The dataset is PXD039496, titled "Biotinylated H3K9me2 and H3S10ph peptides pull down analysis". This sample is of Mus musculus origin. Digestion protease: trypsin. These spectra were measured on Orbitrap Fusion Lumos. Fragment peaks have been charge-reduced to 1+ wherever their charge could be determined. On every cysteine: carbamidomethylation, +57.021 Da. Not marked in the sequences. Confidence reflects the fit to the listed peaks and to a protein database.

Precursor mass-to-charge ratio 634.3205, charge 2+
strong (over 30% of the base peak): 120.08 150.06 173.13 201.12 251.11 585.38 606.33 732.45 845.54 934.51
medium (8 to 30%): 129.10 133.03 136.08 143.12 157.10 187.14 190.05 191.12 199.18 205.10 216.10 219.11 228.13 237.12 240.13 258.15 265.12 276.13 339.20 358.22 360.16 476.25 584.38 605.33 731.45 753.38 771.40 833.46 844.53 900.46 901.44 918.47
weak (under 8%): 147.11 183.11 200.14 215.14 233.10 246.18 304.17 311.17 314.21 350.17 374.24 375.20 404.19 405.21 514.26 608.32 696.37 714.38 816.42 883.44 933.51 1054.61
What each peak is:
mz,ion
251.11,y2
150.06,y1
201.12,b2
173.13,a2
120.08,imm. F
753.38,b8-H2O
900.46,b9-H2O
918.47,b9
901.44,b9-NH3
771.40,b8
276.13,int AGF
375.20,int AGFV
304.17,int GFV
314.21,b3
404.19,int QAGF
233.10,y2-H2O
183.11,b2-H2O
405.21,int GFVT
714.38,b7
350.17,y3
696.37,b7-H2O
Interpretation: SLINSQAGFVTM (near certain)
Elemental formula: C55H90N14O18S
Monoisotopic mass: 1266.6278 Da
Error: -1.1 ppm
Explained intensity: 38%
Bond coverage: 7 of 11
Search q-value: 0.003
From protein: Nucleolar RNA helicase 2 (Ddx21, Q9JIK5)
Location: 700-711
Precursor neutral mass: 1266.626 Da
Order not fixed by the main ion series: S1-L2, N4-A7